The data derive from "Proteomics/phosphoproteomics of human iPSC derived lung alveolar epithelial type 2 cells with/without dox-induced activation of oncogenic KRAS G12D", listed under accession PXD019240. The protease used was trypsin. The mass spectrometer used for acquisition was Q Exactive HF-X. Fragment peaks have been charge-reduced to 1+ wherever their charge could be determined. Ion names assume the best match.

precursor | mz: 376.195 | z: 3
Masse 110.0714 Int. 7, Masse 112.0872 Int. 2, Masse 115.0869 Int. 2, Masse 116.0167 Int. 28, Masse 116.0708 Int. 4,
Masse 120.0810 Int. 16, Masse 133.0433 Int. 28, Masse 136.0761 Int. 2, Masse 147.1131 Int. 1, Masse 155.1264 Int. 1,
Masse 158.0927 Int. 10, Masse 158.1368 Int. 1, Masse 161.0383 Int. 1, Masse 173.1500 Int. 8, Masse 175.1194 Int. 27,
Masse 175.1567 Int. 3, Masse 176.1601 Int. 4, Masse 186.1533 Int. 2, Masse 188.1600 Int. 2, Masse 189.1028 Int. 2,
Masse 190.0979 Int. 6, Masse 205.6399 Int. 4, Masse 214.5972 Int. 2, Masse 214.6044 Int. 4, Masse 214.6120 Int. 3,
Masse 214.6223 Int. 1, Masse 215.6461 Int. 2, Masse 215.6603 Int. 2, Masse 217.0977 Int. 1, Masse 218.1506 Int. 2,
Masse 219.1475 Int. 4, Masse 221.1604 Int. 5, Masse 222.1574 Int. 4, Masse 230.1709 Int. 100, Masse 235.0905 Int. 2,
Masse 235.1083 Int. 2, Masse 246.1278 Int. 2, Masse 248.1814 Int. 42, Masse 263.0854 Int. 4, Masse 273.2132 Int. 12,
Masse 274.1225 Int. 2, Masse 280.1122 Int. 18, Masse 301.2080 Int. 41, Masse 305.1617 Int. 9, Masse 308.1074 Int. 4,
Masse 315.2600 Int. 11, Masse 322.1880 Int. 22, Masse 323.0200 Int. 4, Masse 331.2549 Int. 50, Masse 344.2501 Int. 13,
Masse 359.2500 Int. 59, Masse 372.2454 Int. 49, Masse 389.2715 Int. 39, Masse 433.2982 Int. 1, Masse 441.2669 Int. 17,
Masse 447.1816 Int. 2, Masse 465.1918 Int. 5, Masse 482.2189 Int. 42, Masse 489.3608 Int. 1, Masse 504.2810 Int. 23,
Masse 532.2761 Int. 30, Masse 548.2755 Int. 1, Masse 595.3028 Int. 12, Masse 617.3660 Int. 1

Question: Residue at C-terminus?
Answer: Arginine, R.

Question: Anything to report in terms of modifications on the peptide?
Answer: Yes, namely a TMT 6/10/11-plex tag on the N-terminus, carbamidomethylation on C3 and carbamidomethylation on C5.

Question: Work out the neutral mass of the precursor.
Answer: Using (m/z − 1.00728) × 3, the mass is 1125.563 Da.

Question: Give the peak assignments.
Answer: 175.1194 = y1+; 322.1880 = y2+; 482.2189 = y3+; 595.3028 = y4+; 301.2080 = b1+; 372.2454 = b2+; 532.2761 = b3+; 158.0927 = y1-NH3+; 305.1617 = y2-NH3+; 465.1918 = y3-NH3+; 273.2132 = a1+; 344.2501 = a2+; 504.2810 = a3+; 112.0872 = imm R-NH3; 120.0810 = imm F; 133.0433 = imm C(cam); 230.1709 = whole tag

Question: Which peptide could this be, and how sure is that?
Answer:
- [TMT6plex]-AAC[Carbamidomethyl]LC[Carbamidomethyl]FR (98%)

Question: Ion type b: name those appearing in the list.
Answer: b1, b2 and b3.

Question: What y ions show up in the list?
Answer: y1, y2, y3 and y4.